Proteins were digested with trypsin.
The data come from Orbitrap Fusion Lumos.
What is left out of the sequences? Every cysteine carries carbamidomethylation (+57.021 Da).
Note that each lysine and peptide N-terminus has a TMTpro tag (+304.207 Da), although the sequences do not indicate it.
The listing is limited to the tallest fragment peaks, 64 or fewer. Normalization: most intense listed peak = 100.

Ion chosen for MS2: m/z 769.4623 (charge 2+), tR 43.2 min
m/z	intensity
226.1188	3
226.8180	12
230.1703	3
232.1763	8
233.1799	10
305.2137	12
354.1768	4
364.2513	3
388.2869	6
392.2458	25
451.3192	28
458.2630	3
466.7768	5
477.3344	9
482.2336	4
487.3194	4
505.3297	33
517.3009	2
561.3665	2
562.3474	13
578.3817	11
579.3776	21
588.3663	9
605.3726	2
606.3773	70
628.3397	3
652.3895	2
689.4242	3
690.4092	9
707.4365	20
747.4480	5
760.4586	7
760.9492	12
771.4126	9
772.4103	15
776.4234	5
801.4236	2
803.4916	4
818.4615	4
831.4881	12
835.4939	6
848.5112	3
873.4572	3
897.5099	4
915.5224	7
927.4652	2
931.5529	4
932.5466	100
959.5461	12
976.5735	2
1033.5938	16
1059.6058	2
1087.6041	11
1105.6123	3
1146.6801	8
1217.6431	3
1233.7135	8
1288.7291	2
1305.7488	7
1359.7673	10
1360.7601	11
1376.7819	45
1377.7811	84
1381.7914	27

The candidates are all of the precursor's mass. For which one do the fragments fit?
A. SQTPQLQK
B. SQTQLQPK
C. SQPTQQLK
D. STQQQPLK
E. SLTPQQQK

E: SLTPQQQK. Count the b and y ions that match: 6 for A, 4 for B, 4 for C, 4 for D and 15 for E.

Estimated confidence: secure
Assignments: 226.1188 is int(PQ), 305.2137 is cleaved tag, 354.1768 is int(PQQ), 364.2513 is a1, 392.2458 is b1, 451.3192 is y1, 458.2630 is y5-NH3²⁺, 466.7768 is y5²⁺, 477.3344 is a2, 482.2336 is int(PQQQ), 487.3194 is b2-H2O, 505.3297 is b2, 517.3009 is y6²⁺, 561.3665 is y2-H2O, 562.3474 is y2-NH3, 578.3817 is a3, 579.3776 is y2, 588.3663 is b3-H2O, 606.3773 is b3, 689.4242 is y3-H2O, 690.4092 is y3-NH3, 707.4365 is y3, 760.4586 is prec-H2O²⁺, 760.9492 is prec-NH3²⁺, 803.4916 is a5, 818.4615 is y4-NH3, 831.4881 is b5, 835.4939 is y4, 915.5224 is y5-NH3, 931.5529 is a6, 932.5466 is y5, 959.5461 is b6, 1033.5938 is y6, 1059.6058 is a7, 1087.6041 is b7, 1146.6801 is y7